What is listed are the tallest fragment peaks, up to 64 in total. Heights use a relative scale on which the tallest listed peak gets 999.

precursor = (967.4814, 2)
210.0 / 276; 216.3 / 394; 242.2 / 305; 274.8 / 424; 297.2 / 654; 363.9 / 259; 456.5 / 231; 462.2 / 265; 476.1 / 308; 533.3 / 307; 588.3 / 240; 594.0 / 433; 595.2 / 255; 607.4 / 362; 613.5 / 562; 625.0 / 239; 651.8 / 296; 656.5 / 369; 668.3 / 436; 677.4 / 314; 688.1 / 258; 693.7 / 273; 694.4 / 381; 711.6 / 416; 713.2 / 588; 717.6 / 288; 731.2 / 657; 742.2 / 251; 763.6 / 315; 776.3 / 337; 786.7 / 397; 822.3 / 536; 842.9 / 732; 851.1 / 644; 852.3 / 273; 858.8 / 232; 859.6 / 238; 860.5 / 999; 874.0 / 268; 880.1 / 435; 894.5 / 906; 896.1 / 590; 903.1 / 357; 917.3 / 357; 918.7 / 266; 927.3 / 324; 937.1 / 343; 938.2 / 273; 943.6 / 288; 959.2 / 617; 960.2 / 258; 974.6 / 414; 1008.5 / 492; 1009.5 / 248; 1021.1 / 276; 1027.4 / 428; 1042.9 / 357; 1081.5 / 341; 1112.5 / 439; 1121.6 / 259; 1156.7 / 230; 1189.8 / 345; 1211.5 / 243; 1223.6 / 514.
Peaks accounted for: 613.5 = b7; 822.3 = y7; 1008.5 = y9; 1112.5 = b12; 216.3 = b3; 694.4 = b8-H2O; 476.1 = y4; 1121.6 = y10; 1009.5 = y9 isotope; 588.3 = y5-NH3
Proposed sequence: SGAPAKTVTIADC[+57.0215]GELKSE, 99%
PTMs: carbamidomethylation on C13; Elemental formula: C80H136N22O31S; Theoretical neutral mass: 1932.9463 Da; Precursor mass error: +1.0 ppm; Share of listed intensity explained: 16%; Bond coverage: 6 of 18; Protein match: Peptidyl-prolyl cis-trans isomerase 1 (cyn-1, P52009)

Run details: Derived from Caenorhabditis elegans. Conditions of this sample: strain: N2; genotype: wild type; material: whole worms; time: young adult; extract: amyloid enrichment (water-recovered, NaCl-precipitated insoluble fraction). Protease for the digest: trypsin. Fragmentation by HCD; spectra measured on Orbitrap Fusion Lumos. Fragment m/z values are accurate only to about 0.5.